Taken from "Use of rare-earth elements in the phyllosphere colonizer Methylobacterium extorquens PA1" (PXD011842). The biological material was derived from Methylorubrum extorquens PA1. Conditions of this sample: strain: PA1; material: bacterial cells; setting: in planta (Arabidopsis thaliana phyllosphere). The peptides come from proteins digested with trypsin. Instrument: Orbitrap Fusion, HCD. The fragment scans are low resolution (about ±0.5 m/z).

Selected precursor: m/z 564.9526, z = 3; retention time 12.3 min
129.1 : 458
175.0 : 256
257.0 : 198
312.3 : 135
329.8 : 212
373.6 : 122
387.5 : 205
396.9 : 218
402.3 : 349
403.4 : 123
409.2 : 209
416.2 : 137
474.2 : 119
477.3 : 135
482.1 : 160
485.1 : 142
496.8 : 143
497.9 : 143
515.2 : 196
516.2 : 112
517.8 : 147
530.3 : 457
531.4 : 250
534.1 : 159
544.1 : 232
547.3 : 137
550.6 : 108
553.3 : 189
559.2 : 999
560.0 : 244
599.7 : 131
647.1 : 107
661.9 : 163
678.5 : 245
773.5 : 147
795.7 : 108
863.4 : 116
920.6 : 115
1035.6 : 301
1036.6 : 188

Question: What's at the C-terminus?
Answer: Arginine (R)

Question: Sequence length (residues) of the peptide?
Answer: Residue count: 16.

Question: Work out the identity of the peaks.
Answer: 559.2 = p-18^3+, 530.3 = y(5), 402.3 = y(4), 1035.6 = b(10), 175.0 = y(1), 678.5 = b(6), 396.9 = b(7)^2+, 329.8 = y(6)^2+, 515.2 = b(5), 1036.6 = b(10) M+1, 773.5 = y(7), 416.2 = y(8)^2+, 403.4 = y(4) M+1, 474.2 = b(14)^3+, 863.4 = b(8), 920.6 = b(9)

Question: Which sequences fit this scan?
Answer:
#1 SGVRDYNAGDKQGAVR (almost certain)

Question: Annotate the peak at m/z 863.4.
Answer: m/z 863.4 is due to b(8), that is, the first 8 residues (SGVRDYNA), charge 1+.